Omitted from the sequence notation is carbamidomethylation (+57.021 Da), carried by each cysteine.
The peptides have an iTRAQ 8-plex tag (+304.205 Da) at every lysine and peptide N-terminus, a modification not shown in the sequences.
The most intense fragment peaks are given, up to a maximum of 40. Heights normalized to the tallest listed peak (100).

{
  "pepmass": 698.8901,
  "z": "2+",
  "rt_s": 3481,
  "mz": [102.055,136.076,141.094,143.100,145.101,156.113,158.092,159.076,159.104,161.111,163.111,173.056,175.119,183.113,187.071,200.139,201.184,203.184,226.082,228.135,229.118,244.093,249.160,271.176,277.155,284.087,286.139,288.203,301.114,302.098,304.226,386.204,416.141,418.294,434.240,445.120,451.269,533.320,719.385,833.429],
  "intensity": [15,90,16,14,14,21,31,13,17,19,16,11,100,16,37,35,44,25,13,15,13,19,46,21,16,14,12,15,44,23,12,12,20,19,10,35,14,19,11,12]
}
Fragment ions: y1 = 175.119 | y2 = 288.203 | y3 = 451.269 | b1 = 418.294 | b2 = 533.320 | b4 = 719.385 | b5 = 833.429 | y1-NH3 = 158.092 | y2-NH3 = 271.176 | y3-NH3 = 434.240 | internal DGE-H2O = 284.087 | internal GEN = 301.114 | internal DGE = 302.098 | internal DGEN = 416.141 | E immonium = 102.055 | Y immonium = 136.076
Leading candidate: LDGENIYIR
Chance of being right: 0.99
PTMs: only the fixed ones
Monoisotopic mass: 1395.7665 Da
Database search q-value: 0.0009
Source protein: Protein 4.1 (Epb41, A6ISR5)
Residues: 665-673
Residues the ladder does not order: G3-E4

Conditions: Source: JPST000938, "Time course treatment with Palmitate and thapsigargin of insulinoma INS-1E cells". Organism(s): Rattus rattus. Recorded for this sample: material: INS-1E insulinoma cells; strain: INS-1E. Enzyme used for proteolysis: trypsin. Instrument: LTQ Orbitrap Velos (fragmentation by HCD).